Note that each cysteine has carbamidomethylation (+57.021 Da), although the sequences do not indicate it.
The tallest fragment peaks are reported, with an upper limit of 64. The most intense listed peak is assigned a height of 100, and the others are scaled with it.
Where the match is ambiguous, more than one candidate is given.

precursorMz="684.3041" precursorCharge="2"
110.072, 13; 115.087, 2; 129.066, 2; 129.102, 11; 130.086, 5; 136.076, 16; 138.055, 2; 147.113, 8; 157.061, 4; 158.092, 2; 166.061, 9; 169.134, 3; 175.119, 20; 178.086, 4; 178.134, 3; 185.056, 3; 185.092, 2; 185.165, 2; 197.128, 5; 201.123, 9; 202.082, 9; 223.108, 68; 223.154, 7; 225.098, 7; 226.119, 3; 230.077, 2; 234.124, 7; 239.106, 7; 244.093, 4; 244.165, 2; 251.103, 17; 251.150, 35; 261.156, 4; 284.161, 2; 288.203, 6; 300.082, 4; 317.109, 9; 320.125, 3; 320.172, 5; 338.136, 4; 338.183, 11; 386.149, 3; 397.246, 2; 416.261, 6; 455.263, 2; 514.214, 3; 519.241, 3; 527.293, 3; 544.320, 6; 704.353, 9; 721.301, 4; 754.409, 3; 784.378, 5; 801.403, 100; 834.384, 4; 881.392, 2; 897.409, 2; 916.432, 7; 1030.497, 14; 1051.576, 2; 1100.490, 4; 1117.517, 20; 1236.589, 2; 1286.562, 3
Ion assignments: y1 +R at 175.119, y2 +I at 288.203, y3 +Q at 416.261, y4 +Q at 544.320, y5 +C at 704.353, y6 +P at 801.403, y7 +D at 916.432, y9 +SN at 1117.517, b2 +SY at 251.103, b3 +S at 338.136, y1-NH3 at 158.092, y4-NH3 at 527.293, y6-NH3 at 784.378, y9-NH3 at 1100.490, b3-H2O at 320.125, a2 at 223.108, int(SN) at 202.082, int(ND) at 230.077, int(SND) at 317.109, int(PCQ) at 386.149, imm. Y at 136.076
Likeliest peptide: SYSNDPCQQIR
Conf.: 99%
PTMs: only the fixed ones; Formula: C55H86N18O21S; Calculated monoisotopic mass: 1366.5936 Da; Mass error: +0.1 ppm; Explained intensity: 58%; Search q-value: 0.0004; Observed mass: 1366.594 Da; Order not fixed by the main ion series: S1-Y2

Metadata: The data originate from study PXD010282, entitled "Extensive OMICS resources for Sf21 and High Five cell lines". The study covers Spodoptera frugiperda and Trichoplusia ni. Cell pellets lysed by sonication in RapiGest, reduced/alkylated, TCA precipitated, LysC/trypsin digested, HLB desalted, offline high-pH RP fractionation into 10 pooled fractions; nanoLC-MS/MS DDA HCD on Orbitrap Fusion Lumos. Sample details: strain: Sf21; material: cells; extract: tryptic peptides, high pH reversed-phase prefractionated; method: MaxQuant Andromeda peak list, HCD FTMS. Proteolysis was carried out with trypsin. Multiply charged fragments may be listed at their singly charged m/z, since the data were charge-deconvoluted.